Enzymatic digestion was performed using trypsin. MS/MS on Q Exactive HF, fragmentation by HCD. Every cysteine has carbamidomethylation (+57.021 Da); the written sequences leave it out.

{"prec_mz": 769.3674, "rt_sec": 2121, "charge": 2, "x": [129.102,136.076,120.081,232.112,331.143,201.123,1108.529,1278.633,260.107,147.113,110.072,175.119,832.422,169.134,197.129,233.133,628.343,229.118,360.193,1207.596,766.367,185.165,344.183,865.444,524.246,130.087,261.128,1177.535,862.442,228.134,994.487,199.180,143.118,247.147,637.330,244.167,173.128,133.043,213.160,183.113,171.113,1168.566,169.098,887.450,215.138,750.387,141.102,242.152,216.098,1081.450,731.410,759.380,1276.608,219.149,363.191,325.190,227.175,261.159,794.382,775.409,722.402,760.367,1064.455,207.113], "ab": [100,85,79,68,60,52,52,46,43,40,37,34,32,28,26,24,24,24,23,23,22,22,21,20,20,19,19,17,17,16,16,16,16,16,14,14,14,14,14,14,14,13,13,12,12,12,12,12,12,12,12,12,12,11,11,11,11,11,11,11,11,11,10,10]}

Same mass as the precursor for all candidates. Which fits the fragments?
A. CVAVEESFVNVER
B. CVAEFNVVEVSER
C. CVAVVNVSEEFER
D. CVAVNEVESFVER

Answer: D, CVAVNEVESFVER. Counting the matched b and y ions gives 6 for A, 5 for B, 6 for C and 10 for D.

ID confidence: secure, 99%
Identified fragments: 120.081: immonium F, 133.043: a1, 175.119: y1, 232.112: a2, 260.107: b2, 331.143: b3, 637.330: y5, 760.367: prec-H2O 2+, 766.367: y6, 865.444: y7, 994.487: y8, 1108.529: y9, 1207.596: y10, 1278.633: y11